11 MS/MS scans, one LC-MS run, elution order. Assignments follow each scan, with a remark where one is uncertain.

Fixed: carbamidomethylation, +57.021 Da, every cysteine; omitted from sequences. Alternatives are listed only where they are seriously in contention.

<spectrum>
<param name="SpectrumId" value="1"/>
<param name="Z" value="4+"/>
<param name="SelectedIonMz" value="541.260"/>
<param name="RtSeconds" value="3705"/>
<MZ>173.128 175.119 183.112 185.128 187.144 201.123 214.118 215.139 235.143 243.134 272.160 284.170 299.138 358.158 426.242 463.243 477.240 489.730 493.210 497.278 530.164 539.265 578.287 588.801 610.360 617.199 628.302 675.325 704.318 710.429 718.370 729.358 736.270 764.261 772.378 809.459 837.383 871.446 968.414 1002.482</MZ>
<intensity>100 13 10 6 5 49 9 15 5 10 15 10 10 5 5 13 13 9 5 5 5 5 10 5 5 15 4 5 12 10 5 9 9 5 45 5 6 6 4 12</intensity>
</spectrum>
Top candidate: SIAVYYDNPHMVPPDKCR (probable)
Elemental formula: C95H144N26O28S2
Calculated monoisotopic mass: 2161.0085 Da
Explained intensity: 55%
Organism: Homo sapiens
Measured neutral mass: 2161.011 Da
Fragment ions: a2 173.128, y1 175.119, b2-H2O 183.112, internal IA 185.128, b2 201.123, b3 272.160, y3 463.243, y5 675.325, y6 772.378, y7 871.446, y8 1002.482

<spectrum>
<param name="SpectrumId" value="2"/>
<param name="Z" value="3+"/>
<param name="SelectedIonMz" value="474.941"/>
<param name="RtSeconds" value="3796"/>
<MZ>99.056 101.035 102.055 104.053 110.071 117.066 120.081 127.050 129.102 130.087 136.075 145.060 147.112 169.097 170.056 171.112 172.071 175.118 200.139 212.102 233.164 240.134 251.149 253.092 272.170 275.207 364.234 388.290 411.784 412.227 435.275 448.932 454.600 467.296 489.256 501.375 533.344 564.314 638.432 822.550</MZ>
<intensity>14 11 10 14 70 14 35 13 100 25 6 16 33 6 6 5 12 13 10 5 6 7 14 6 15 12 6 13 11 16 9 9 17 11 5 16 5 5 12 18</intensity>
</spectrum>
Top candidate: (+43.01)-GSGNLEAIHIIKK (confident)
Elemental formula: C62H107N19O19
Calculated monoisotopic mass: 1421.7991 Da
Explained intensity: 56%
Organism: Homo sapiens
Measured neutral mass: 1421.801 Da
Fragment ions: b1 101.035, immonium E 102.055, immonium H 110.071, y1-H2O 129.102, y1-NH3 130.087, y1 147.112, b2-H2O 170.056, y2 275.207, internal IHI 364.234, y3 388.290, y7++ 411.784, y8-H2O++ 467.296, y4 501.375, y5 638.432, y7 822.550

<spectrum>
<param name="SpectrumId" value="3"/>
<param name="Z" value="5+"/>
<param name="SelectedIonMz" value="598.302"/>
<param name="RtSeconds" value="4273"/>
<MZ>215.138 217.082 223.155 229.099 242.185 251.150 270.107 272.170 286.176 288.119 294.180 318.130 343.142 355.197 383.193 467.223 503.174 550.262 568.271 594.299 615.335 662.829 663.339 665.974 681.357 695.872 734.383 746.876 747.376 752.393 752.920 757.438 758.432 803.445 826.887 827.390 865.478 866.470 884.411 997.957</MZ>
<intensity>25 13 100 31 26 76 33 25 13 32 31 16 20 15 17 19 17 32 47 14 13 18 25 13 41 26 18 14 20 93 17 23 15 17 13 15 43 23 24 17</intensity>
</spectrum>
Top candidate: HITDTLALKPMNCPAHCLMFAHRPR (confident)
Elemental formula: C129H207N41O33S4
Calculated monoisotopic mass: 2986.4663 Da
Explained intensity: 72%
Organism: Homo sapiens
Measured neutral mass: 2986.474 Da
Fragment ions: internal IT 215.138, internal TD 217.082, a2 223.155, internal PM 229.099, internal LK 242.185, b2 251.150, y2 272.170, internal TLA 286.176, internal TDT 318.130, internal PMN 343.142, b4 467.223, internal PMNC 503.174, b5-H2O 550.262, b5 568.271, y9++ 594.299, y10++ 662.829, b6-H2O 663.339, b6 681.357, b7-H2O 734.383, y12++ 746.876, y12++ isotope 747.376, b7 752.393, y13++ 826.887, y13++ isotope 827.390, b8 865.478, y16++ 997.957

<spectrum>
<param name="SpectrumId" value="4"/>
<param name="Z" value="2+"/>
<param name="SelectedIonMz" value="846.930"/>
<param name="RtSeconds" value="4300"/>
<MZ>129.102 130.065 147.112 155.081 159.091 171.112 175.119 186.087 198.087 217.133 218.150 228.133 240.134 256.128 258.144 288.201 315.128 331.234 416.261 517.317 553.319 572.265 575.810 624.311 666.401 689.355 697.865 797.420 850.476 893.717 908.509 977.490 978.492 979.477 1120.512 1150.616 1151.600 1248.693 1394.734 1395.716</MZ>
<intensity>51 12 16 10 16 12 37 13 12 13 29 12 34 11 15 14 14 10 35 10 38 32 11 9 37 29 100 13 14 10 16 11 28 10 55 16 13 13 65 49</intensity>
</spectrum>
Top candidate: (+43.01)-GPTPFNQNQLHQLR (confident)
Elemental formula: C73H113N25O22
Calculated monoisotopic mass: 1691.8492 Da
Explained intensity: 44%
Organism: Homo sapiens
Measured neutral mass: 1691.845 Da
Fragment ions: y1 175.119, b2 198.087, y2 288.201, y3 416.261, y4 553.319, y9++ 575.810, y5 666.401, y11-NH3++ 689.355, y11++ 697.865, y7 908.509, y9 1150.616, y11 1394.734

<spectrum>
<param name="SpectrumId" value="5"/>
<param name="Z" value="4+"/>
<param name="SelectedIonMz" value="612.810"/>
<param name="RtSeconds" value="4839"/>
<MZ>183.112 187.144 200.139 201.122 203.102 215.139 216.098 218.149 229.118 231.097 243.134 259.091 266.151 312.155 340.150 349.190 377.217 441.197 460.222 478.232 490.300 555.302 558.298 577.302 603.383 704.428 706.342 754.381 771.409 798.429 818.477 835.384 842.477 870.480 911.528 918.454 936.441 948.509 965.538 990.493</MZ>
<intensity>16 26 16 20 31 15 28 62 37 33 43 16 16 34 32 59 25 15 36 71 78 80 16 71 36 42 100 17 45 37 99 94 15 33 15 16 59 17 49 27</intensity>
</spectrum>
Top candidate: QSLEEQKKLEGELTEEVEMAK (probable)
Elemental formula: C103H174N26O40S
Calculated monoisotopic mass: 2447.2101 Da
Explained intensity: 55%
Organism: Homo sapiens
Measured neutral mass: 2447.211 Da
Fragment ions: internal LT-CO 187.144, y2-H2O 200.139, y2-NH3 201.122, internal TE-CO 203.102, internal LT 215.139, b2 216.098, y2 218.149, internal EV 229.118, internal TE 231.097, internal LE 243.134, internal EE 259.091, b3-NH3 312.155, y3 349.190, b4-NH3 441.197, y4-H2O 460.222, y4 478.232, y5 577.302, y6 706.342, y7 835.384, y8 936.441

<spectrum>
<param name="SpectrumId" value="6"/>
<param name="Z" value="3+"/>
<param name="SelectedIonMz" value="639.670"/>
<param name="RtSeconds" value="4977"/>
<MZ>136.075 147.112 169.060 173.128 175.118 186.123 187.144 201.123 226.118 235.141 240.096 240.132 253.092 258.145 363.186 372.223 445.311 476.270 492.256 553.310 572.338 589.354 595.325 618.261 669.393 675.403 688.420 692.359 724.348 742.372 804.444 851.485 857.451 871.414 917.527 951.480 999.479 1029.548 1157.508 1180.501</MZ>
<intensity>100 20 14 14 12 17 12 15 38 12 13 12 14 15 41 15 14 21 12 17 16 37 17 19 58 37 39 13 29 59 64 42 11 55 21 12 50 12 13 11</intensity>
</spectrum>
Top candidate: EVRDLEEQIETELGKK as its M+1 isotope (probable)
Elemental formula: C81H138N22O31
Calculated monoisotopic mass: 1914.9898 Da
Explained intensity: 32%
Organism: Homo sapiens
Measured neutral mass: 1915.988 Da (M+1 peak)
Fragment ions: y1 147.112, a2 201.123, y4 445.311, y6 675.403, b6 742.372, y7 804.444, b7 871.414, y8 917.527, b8 999.479
Another precursor seems to contribute: GQKCEFQDAYVLLSEK (3+), giving y3 363.186, y4 476.270, y5 589.354, y6 688.420, y7 851.485

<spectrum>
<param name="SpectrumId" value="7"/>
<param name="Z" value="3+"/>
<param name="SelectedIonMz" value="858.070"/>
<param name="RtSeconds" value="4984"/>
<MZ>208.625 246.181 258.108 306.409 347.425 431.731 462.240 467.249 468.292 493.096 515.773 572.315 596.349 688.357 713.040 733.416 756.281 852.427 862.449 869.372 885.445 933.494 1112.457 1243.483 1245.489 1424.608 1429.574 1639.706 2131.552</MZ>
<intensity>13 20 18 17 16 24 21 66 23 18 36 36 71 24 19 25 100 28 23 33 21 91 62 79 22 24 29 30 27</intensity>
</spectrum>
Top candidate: RTPLQHEAPLWMDQLCTGCMK (confident)
Elemental formula: C109H174N32O32S4
Calculated monoisotopic mass: 2571.1855 Da
Explained intensity: 74%
Organism: Homo sapiens
Measured neutral mass: 2571.188 Da
Fragment ions: b7++ 431.731, b8++ 467.249, b4 468.292, b9++ 515.773, b10++ 572.315, b5 596.349, b6 733.416, y6 756.281, b14++ 852.427, b7 862.449, y7 869.372, b8 933.494, y9 1112.457, y10 1243.483, y11 1429.574, y13 1639.706

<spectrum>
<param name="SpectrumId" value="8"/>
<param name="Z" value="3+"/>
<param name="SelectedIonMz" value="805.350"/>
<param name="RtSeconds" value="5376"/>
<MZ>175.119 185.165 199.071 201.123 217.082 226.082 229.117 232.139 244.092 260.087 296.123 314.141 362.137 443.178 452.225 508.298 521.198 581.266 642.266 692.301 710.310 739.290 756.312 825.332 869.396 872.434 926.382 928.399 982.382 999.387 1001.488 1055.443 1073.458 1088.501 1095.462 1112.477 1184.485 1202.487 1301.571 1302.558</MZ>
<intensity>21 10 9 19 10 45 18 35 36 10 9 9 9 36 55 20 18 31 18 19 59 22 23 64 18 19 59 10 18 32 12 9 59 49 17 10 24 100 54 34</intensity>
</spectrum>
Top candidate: ENPSEEAQNLVEFTDEEGYGR as its M+1 isotope (likely); or ENPSEEAQN(+0.98)LVEFTDEEGYGR (unlikely); or ENPSEEAQ(+0.98)NLVEFTDEEGYGR (unlikely)
Organism: Homo sapiens
Measured neutral mass: 2413.028 Da (M+1 peak)
Fragment ions (first sequence): y1 175.119, internal SE-H2O 199.071, internal VE-CO 201.123, internal SE 217.082, b2-H2O 226.082, internal VE 229.117, y2 232.139, b2 244.092, internal PSEE 443.178, y4 452.225, y5 581.266, internal PSEEAQ 642.266, y6-H2O 692.301, y6 710.310, b7-H2O 739.290, y7 825.332, y8 926.382, b9-NH3 982.382, b9 999.387, y9-H2O 1055.443, y9 1073.458, b10-NH3 1095.462, b10 1112.477, y10-H2O 1184.485, y10 1202.487, y11 1301.571

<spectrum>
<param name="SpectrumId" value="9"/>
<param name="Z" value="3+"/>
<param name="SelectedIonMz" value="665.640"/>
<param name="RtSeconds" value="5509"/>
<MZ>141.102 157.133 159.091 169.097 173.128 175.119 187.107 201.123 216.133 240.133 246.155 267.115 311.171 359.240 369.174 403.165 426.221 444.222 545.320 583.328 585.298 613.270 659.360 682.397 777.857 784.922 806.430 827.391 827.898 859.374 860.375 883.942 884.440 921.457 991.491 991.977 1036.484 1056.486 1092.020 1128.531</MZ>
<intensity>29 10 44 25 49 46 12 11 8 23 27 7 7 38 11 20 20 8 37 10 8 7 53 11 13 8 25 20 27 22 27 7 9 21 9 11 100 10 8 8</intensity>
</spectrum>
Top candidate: SKNNWNDVDDFNWLAR as its M+1 isotope (likely); or SKNNWN(+0.98)DVDDFNWLAR (unlikely)
Organism: Homo sapiens
Measured neutral mass: 1993.898 Da (M+1 peak)
Fragment ions (first sequence): immonium W 159.091, y1 175.119, b2 216.133, y2 246.155, y3 359.240, b4 444.222, y4 545.320, b5-NH3 613.270, y5 659.360, y6 806.430, b7 859.374, b7 isotope 860.375, y7 921.457, y8 1036.484

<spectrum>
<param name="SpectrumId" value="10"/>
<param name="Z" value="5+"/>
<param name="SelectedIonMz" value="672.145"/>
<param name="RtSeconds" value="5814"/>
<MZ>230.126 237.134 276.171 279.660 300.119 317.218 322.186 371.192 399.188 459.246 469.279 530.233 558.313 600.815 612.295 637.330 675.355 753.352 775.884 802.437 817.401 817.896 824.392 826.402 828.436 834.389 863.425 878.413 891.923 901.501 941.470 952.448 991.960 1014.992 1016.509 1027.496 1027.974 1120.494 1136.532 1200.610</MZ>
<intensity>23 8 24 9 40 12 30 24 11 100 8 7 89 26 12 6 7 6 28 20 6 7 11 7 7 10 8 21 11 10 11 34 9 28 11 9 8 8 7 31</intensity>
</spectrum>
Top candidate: ASEPAGGPRREDIVDTMVFKPSDVMLVHFR (probable)
Elemental formula: C147H234N42O44S2
Calculated monoisotopic mass: 3355.6806 Da
Explained intensity: 70%
Organism: Homo sapiens
Measured neutral mass: 3355.689 Da
Fragment ions: y3++ 230.126, internal VH 237.134, internal FK 276.171, y4++ 279.660, internal PSD 300.119, y2 322.186, internal PSDV 399.188, y3 459.246, y4 558.313, y10++ 600.815, b12++ 612.295, b15++ 775.884, y6 802.437, b16-H2O++ 817.401, b16-NH3++ 817.896, b16++ 826.402, b17++ 891.923, y7 901.501, b19++ 1014.992, y10 1200.610

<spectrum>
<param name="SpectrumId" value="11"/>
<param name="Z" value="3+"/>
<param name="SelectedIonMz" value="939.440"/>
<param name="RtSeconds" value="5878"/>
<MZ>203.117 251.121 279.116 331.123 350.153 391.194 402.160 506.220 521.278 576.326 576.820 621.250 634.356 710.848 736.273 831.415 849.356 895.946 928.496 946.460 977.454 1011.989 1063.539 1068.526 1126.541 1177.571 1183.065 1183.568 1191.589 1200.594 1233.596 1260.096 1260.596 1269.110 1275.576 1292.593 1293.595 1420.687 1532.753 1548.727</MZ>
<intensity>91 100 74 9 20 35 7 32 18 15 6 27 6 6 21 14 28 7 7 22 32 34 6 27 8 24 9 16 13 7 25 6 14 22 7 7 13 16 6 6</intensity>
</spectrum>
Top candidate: FMATNDLMTELQKDSIKLDDDSER as its M+1 isotope (probable)
Elemental formula: C117H191N31O45S2
Calculated monoisotopic mass: 2814.3052 Da
Explained intensity: 78%
Organism: Homo sapiens
Measured neutral mass: 2815.298 Da (M+1 peak)
Fragment ions: a2 251.121, b2 279.116, internal TND 331.123, b3 350.153, y3 391.194, internal ATND 402.160, y4 506.220, y5 621.250, y12++ 710.848, y6 736.273, y14++ 831.415, y7 849.356, y15++ 895.946, y16++ 946.460, y8 977.454, y17++ 1011.989, y18++ 1068.526, y10 1177.571, y20++ 1183.065, y20++ isotope 1183.568, y21++ 1233.596, y22-H2O++ 1260.096, y22-NH3++ 1260.596, y22++ 1269.110, y11-NH3 1275.576, y11 1292.593, y11 isotope 1293.595, y12 1420.687

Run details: Organism of origin: Homo sapiens. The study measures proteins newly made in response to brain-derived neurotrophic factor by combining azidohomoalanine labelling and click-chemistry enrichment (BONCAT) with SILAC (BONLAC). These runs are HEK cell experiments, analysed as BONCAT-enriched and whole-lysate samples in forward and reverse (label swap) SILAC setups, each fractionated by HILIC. Conditions of this sample: material: cultured cells; fraction: HILIC fraction 12. Protein cleavage by trypsin. Fragmentation = HCD.